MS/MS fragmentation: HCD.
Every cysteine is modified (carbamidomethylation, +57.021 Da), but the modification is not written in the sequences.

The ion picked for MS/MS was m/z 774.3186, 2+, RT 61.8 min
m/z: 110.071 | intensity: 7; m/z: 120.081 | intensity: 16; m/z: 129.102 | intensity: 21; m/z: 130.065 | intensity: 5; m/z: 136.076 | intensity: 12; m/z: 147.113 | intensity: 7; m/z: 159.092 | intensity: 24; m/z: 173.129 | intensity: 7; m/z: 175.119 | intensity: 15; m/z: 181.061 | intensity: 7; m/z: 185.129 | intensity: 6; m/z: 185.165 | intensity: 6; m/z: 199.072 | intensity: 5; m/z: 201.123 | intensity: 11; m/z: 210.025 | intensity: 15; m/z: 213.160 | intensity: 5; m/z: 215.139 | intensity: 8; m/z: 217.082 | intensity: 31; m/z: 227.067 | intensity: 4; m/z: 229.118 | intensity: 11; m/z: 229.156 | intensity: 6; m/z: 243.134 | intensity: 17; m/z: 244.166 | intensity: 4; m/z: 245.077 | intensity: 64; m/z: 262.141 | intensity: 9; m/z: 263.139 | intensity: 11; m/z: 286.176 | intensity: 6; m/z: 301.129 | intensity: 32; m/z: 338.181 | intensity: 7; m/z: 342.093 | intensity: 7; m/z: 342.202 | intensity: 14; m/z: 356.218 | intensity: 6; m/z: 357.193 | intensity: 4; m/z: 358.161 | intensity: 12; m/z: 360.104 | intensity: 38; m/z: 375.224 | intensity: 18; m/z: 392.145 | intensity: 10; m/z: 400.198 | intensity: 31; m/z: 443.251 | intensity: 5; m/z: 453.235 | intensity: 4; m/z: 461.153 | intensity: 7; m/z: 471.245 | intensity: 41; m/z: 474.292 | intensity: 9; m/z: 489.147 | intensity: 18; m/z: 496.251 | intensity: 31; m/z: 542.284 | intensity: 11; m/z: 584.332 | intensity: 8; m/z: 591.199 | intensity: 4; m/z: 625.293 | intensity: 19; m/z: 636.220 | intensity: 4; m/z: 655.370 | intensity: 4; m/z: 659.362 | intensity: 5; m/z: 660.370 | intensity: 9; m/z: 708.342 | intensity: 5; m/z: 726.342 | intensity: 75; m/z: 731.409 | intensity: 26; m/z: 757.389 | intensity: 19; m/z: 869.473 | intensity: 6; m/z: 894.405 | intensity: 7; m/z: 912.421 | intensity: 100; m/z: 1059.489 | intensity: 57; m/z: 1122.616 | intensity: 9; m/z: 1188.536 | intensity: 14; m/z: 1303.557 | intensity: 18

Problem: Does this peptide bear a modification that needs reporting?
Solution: Negative.

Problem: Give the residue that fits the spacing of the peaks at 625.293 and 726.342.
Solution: The match is threonine (T): gap 101.049, residue mass 101.048.

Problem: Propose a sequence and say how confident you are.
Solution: DEDEFWTEGTYR - 99%

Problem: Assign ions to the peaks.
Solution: 120.081 -> imm F, 136.076 -> imm Y, 159.092 -> imm W, 175.119 -> y1, 217.082 -> a2, 227.067 -> b2-H2O, 245.077 -> b2, 338.181 -> y2, 342.093 -> b3-H2O, 360.104 -> b3, 392.145 -> DEF internal, 461.153 -> a4, 489.147 -> b4, 496.251 -> y4, 625.293 -> y5, 636.220 -> b5, 726.342 -> y6, 894.405 -> y7-H2O, 912.421 -> y7, 1059.489 -> y8, 1188.536 -> y9, 1303.557 -> y10